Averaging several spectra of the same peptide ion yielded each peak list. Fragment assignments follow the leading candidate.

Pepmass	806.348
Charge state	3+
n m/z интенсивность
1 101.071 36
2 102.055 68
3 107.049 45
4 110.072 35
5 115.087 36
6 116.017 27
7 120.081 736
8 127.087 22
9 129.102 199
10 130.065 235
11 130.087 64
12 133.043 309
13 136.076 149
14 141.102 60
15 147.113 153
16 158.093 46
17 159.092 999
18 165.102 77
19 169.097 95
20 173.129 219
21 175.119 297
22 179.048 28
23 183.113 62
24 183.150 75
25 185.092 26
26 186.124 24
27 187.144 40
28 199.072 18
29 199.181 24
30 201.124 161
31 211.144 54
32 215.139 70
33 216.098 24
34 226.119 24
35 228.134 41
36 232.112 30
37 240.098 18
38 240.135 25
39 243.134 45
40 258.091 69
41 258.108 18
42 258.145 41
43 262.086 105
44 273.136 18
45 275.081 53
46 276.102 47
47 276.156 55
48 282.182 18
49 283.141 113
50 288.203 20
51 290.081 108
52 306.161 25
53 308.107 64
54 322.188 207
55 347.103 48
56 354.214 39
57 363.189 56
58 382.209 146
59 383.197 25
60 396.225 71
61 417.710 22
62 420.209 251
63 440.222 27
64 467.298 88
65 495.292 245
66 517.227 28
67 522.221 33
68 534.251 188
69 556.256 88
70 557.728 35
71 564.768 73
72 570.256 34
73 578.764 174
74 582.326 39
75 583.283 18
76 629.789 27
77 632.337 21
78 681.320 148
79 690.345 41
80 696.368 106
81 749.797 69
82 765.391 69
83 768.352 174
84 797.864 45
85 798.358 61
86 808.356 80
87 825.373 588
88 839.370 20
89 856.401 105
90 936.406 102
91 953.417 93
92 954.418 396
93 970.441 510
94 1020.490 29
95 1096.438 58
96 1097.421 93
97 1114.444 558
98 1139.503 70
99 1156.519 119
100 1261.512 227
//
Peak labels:
m/z 147.113: y1 +K
m/z 276.156: y2 +E
m/z 363.189: y3 +S
m/z 420.209: y4 +G
m/z 534.251: y5 +N
m/z 681.320: y6 +F
m/z 768.352: y7 +S
m/z 825.373: y8 +G
m/z 954.418: y9 +E
m/z 1114.444: y10 +C(+57.02)
m/z 557.728: y10 2+
m/z 1261.512: y11 +F
m/z 211.144: b2 +IP
m/z 282.182: b3 +A
m/z 396.225: b4 +N
m/z 495.292: b5 +V
m/z 582.326: b6 +S
m/z 696.368: b7 +N
m/z 856.401: b8 +C(+57.02)
m/z 970.441: b9 +N
m/z 1156.519: b10 +W
m/z 129.102: y1-H2O
m/z 130.087: y1-NH3
m/z 258.145: y2-H2O
m/z 517.227: y5-NH3
m/z 936.406: y9-H2O
m/z 1096.438: y10-H2O
m/z 1097.421: y10-NH3
m/z 839.370: b8-NH3
m/z 953.417: b9-NH3
m/z 1139.503: b10-NH3
m/z 183.150: a2
m/z 467.298: a5
m/z 141.102: int PA-CO
m/z 169.097: int PA
m/z 262.086: int C(+57.02)E-CO
m/z 275.081: int NC(+57.02)
m/z 283.141: int PAN
m/z 290.081: int C(+57.02)E
m/z 308.107: int FC(+57.02)
m/z 347.103: int C(+57.02)EG
m/z 382.209: int PANV
m/z 583.283: int PANVSN
m/z 102.055: Imm-E
m/z 120.081: Imm-F
m/z 133.043: Imm-C(cam)
m/z 159.092: Imm-W
Interpretation: IPANVSNC(+57.02)NWFC(+57.02)EGSFNGSEK
Confidence in the match: secure
Mods: carbamidomethylation on C8 and carbamidomethylation on C12
Elemental formula: C103H149N29O35S2
Intensity explained: 71%
Cleavages seen: 19 of 20
Order not shown by the fragments: I1-P2

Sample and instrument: Sample from Homo sapiens. Fragment ions were generated by HCD.